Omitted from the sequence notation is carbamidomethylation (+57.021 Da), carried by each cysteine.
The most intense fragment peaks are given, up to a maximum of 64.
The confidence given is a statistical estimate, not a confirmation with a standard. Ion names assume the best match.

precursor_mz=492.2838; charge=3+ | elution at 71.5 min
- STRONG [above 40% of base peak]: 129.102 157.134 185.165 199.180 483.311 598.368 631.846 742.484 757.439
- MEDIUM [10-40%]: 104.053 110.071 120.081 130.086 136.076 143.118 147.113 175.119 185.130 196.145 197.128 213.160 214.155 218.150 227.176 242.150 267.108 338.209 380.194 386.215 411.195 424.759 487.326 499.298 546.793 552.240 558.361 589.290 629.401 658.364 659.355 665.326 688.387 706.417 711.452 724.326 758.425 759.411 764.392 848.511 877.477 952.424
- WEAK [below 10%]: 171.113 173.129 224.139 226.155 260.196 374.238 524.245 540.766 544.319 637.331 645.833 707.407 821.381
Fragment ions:
175.119	y1
386.215	y3
499.298	y4
598.368	y5
711.452	y6
848.511	y7
424.759	y7²⁺
546.793	y9²⁺
631.846	y11²⁺
688.387	y12²⁺
213.160	b2
764.392	b7
877.477	b8
185.165	a2
380.194	internal-EHL
110.071	H immonium
ID: VIGIDEHLVIPNR
How sure: near certain
Other candidates: none
Mods: none
Share of listed intensity explained: 33%
Cleavages seen: 9 of 12
Measured neutral mass: 1473.830 Da
Order taken from the database: G3-I4, D5-E6, P11-N12
Likely co-fragmented peptide: QILAALNIK [z=2] - y1 147.113, b2 242.150, y2 260.196, y3 374.238, y4 487.326, y5 558.361, y6 629.401, y7 742.484

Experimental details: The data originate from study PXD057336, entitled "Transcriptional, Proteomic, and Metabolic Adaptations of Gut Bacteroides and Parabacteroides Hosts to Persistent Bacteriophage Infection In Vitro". The digestion used trypsin. For these measurements the instrument was Orbitrap Exploris 480 and fragmentation was done by HCD.